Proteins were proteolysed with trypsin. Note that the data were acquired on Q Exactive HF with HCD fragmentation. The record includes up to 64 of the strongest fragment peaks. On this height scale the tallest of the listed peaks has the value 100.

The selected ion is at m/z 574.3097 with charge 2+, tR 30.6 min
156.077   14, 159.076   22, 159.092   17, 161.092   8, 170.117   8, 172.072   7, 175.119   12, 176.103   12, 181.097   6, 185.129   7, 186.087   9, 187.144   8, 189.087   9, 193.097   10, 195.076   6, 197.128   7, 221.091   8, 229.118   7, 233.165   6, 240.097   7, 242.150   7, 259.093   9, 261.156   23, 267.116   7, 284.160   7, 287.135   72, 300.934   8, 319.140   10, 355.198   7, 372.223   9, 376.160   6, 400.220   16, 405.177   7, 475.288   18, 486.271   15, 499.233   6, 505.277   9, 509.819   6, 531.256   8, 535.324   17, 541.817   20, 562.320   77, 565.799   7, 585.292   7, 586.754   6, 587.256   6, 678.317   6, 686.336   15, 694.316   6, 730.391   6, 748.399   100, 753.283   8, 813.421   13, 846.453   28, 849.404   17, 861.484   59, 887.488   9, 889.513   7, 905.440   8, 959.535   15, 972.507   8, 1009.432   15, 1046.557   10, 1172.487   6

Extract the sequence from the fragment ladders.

The precursor is at m/z 574.3097, its charge is 2+, and its neutral mass is 1146.605 Da.

y-ion ladder, read starting at the C-terminus, from H2O plus a proton (19.018):
y2 261.156: +242.138 = a gap consistent with E + L/I, or K + N
y 475.288: +214.132 = a gap consistent with L/I + T
y 562.320: +87.032 = S
y 748.399: +186.079 = W
y 861.484: +113.085 = L/I
y 1046.557: +185.073 = a gap consistent with A + N, or G + Q
End of the y ladder to MH+: 101.06 = T

b series, reading in from the N-terminus, initial value a proton (1.007):
b2 159.076: +158.069 = a gap consistent with A + S, or G + T
b3 287.135: +128.059 = Q
b4 400.220: +113.085 = L/I

Given the precursor mass, the b ion at 159.076 and the y ion at 1046.557 break bonds that are 57.01 apart: G

Result: TGQLWS(214.132 Da)(242.138 Da), incomplete where a mass is shown. Each L may be isoleucine.

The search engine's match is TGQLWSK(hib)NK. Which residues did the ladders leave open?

214.132 = K(hib) (calculated 214.132)
242.138 = NK (calculated 242.138)
Its calculated mass is 1146.603 Da, and the precursor gives 1146.605.

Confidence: highly likely
Peak annotations: y2 = 261.156, y3 = 475.288, y4 = 562.320, y5 = 748.399, y6 = 861.484, y8 = 1046.557, b2 = 159.076, b3 = 287.135, b4 = 400.220, y5-H2O = 730.391, y7-NH3 = 972.507, y7-H2O²⁺ = 486.271, a4 = 372.223, precursor-NH3²⁺ = 565.799, internal GQ = 186.087, internal QL = 242.150, Imm-W = 159.092